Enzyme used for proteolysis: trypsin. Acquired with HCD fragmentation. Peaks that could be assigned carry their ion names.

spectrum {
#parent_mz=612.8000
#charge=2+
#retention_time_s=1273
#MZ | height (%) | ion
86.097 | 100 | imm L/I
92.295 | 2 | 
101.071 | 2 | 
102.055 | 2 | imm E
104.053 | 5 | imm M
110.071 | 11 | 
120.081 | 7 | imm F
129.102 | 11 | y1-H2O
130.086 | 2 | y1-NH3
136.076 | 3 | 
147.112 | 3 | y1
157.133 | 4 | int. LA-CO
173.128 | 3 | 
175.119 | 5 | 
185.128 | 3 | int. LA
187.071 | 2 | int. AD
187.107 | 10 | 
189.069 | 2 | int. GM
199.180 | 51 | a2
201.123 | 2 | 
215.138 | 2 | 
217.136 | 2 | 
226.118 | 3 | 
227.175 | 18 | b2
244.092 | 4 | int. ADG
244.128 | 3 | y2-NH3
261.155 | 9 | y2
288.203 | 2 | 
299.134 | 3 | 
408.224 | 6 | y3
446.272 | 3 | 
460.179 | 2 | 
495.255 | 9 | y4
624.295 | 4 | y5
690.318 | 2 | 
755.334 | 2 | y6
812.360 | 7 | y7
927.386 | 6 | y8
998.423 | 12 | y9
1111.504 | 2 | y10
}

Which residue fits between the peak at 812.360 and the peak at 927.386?
It works out to 115.026, which fits aspartate (D) (residue mass 115.027).

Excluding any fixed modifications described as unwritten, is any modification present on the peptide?
Negative.

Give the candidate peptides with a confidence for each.
LLADGMESFNK (confidence 99%)